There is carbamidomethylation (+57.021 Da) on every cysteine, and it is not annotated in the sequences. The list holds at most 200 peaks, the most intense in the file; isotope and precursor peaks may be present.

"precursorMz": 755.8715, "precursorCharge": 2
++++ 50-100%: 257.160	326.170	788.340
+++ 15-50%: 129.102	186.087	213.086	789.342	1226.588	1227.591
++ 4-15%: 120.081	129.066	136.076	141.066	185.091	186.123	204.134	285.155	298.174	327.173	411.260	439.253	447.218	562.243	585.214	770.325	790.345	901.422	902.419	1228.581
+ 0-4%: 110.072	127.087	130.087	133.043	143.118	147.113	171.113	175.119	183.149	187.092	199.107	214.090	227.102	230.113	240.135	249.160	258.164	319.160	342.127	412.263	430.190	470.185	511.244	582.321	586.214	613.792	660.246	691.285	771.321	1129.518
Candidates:
1. AGGVPDIIPEDQDGK, confident
Mass error: -1.8 ppm
Share of listed intensity explained: 88%
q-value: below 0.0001
Precursor neutral mass: 1509.728 Da
Interpreted peaks:
y1 +K 147.113
y2 +G 204.134
y3 +D 319.160
y4 +Q 447.218
y5 +D 562.243
y6 +E 691.285
y7 +P 788.340
y8 +I 901.422
y11 +PDI 1226.588
y11++ 613.792
b2 +AG 129.066
b3 +G 186.087
b4 +V 285.155
y1-H2O 129.102
y1-NH3 130.087
y2-H2O 186.123
y4-NH3 430.190
y7-H2O 770.325
a4 257.160
internal-PD-CO 185.091
internal-PE-CO 199.107
internal-PD 213.086
internal-PE 227.102
internal-PDI 326.170
internal-PED 342.127
internal-PDII 439.253
internal-PEDQ 470.185
internal-PEDQD 585.214
b3 iso1 187.092
internal-PD iso1 214.090
a4 iso1 258.164
internal-PDI iso1 327.173
internal-PEDQD iso1 586.214
y7 iso1 789.342
y7 iso2 790.345
y8 iso1 902.419
y11 iso1 1227.591

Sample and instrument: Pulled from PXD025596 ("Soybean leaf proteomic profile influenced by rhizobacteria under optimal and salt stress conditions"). The sample under study is from Glycine max. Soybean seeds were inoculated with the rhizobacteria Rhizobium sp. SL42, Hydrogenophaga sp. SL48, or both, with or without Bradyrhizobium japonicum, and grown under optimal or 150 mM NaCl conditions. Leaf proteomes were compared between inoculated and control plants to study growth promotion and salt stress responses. The sample: material: leaf; setting: growth chamber, vermiculite; time: 28 days after planting. Enzyme used for proteolysis: trypsin. Spectra from Q Exactive HF.